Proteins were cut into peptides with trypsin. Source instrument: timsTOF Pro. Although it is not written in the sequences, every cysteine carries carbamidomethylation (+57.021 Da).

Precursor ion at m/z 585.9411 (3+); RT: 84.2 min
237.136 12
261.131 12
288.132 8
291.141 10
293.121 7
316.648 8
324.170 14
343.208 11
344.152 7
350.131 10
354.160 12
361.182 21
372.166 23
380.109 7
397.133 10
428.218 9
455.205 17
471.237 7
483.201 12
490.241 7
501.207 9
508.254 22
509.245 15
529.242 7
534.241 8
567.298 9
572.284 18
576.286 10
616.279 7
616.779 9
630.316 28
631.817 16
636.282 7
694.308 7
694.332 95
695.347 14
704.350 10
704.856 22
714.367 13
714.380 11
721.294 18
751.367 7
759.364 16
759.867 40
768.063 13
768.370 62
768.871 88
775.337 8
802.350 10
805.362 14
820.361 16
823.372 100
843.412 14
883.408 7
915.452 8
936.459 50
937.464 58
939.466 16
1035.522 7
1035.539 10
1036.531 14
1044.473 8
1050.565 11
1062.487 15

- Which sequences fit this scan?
  GYEFSHVLEWFADR, 99%

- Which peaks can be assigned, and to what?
  - 237.14: int. HV
- 344.15: y3-NH3
- 350.13: b3
- 361.18: y3
- 372.17: int. FSH
- 471.24: int. FSHV
- 490.24: y4-H2O
- 501.21: int. EFSH
- 508.25: y4
- 630.32: y10²⁺
- 694.33: y5
- 721.29: b6
- 759.36: y12-H2O²⁺
- 759.87: y12-NH3²⁺
- 768.37: y12²⁺
- 768.87: y12²⁺ M+1
- 802.35: b7-H2O
- 805.36: y6-H2O
- 820.36: b7
- 823.37: y6
- 936.46: y7
- 937.46: y7 M+1
- 1035.52: y8
- 1044.47: b9-H2O
- 1062.49: b9

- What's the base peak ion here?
  m/z 823.372 is due to y6, that is, the last 6 residues (EWFADR), charge 1+.

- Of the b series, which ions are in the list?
  b3, b6, b7 and b9.

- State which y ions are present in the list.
  y3, y4, y5, y6, y7, y8, y10 and y12.

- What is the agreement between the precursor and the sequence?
  With a calculated m/z of 585.9424, the error comes to -2.2 ppm.